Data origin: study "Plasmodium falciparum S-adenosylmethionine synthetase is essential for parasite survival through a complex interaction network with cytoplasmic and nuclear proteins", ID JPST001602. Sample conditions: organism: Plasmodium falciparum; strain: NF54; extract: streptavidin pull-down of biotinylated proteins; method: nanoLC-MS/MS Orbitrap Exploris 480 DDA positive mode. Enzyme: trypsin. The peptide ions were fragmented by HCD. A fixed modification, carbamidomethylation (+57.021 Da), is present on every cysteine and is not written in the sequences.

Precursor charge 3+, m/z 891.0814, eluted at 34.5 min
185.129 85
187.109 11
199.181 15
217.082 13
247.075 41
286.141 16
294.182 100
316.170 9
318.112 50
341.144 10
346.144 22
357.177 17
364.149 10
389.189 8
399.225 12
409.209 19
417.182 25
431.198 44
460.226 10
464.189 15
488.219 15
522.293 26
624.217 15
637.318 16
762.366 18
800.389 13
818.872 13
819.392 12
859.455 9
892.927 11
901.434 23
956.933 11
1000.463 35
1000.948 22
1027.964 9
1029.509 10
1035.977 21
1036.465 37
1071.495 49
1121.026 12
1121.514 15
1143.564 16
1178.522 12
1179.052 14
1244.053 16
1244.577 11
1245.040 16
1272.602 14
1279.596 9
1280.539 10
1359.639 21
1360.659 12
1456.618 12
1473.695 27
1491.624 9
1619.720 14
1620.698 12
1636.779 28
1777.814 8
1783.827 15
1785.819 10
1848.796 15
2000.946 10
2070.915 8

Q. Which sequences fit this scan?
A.
* IAMDVAASEFYNSENKTYDLDFK, 99%

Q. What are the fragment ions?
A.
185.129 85 b(2)
187.109 11 unassigned
199.181 15 unassigned
217.082 13 int. SE
247.075 41 int. MD
286.141 16 int. DVA
294.182 100 y(2)
316.170 9 b(3)
318.112 50 int. AMD
341.144 10 unassigned
346.144 22 int. MDV
357.177 17 int. DVAA
364.149 10 int. SEF
389.189 8 unassigned
399.225 12 unassigned
409.209 19 y(3)
417.182 25 int. AMDV
431.198 44 b(4)
460.226 10 unassigned
464.189 15 unassigned
488.219 15 unassigned
522.293 26 y(4)
624.217 15 unassigned
637.318 16 y(5)
762.366 18 unassigned
800.389 13 y(6)
818.872 13 y(13)(2+)
819.392 12 unassigned
859.455 9 unassigned
892.927 11 unassigned
901.434 23 y(7)
956.933 11 y(15)(2+)
1000.463 35 y(16)(2+)
1000.948 22 unassigned
1027.964 9 unassigned
1029.509 10 y(8)
1035.977 21 y(17)(2+)
1036.465 37 unassigned
1071.495 49 y(18)(2+)
1121.026 12 y(19)(2+)
1121.514 15 unassigned
1143.564 16 y(9)
1178.522 12 y(20)(2+)
1179.052 14 unassigned
1244.053 16 y(21)(2+)
1244.577 11 unassigned
1245.040 16 unassigned
1272.602 14 y(10)
1279.596 9 y(22)(2+)
1280.539 10 unassigned
1359.639 21 y(11)
1360.659 12 unassigned
1456.618 12 unassigned
1473.695 27 y(12)
1491.624 9 unassigned
1619.720 14 y(13)-17
1620.698 12 unassigned
1636.779 28 y(13)
1777.814 8 unassigned
1783.827 15 y(14)
1785.819 10 unassigned
1848.796 15 unassigned
2000.946 10 unassigned
2070.915 8 y(17)

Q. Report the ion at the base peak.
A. The annotation at m/z 294.182 is y(2), which stands for the last 2 residues (FK), charge 1+.

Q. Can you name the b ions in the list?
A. b2, b3 and b4.

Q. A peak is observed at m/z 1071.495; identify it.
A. It is y(18)(2+) at m/z 1071.495: the last 18 residues (AASEFYNSENKTYDLDFK), charge 2+.